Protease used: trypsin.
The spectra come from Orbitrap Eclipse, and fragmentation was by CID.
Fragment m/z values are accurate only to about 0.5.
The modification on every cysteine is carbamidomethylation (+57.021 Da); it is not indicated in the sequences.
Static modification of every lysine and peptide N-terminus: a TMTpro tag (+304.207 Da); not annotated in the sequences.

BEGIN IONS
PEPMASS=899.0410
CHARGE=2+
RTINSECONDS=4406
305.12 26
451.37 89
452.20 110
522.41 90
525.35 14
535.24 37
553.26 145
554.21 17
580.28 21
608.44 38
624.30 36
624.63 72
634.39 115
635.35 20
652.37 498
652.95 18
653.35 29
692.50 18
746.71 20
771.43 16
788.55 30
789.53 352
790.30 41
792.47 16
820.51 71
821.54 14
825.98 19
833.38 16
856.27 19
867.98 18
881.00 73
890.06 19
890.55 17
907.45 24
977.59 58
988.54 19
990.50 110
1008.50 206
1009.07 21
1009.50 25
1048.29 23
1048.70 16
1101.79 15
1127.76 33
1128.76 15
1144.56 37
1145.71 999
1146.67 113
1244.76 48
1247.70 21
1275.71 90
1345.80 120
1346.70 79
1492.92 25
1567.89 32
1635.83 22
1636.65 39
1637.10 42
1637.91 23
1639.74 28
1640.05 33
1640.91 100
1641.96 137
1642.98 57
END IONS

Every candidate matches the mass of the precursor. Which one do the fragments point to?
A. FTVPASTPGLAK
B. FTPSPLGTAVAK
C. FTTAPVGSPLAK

Answer: A

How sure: 0.99
Peak assignments: 451.37 (y1+), 522.41 (y2+), 692.50 (y4+), 789.53 (y5+), 977.59 (y7+), 1145.71 (y9+), 1244.76 (y10+), 1345.80 (y11+), 452.20 (b1+), 553.26 (b2+), 652.37 (b3+), 820.51 (b5+), 907.45 (b6+), 1008.50 (b7+), 1275.71 (b10+), 1127.76 (y9-H2O+), 535.24 (b2-H2O+), 634.39 (b3-H2O+), 990.50 (b7-H2O+), 1144.56 (b9-H2O+), 525.35 (a2+), 624.30 (a3+), 1247.70 (a10+), 554.21 (b2+ isotope), 821.54 (b5+ isotope), 1128.76 (y9-H2O+ isotope), 1146.67 (y9+ isotope)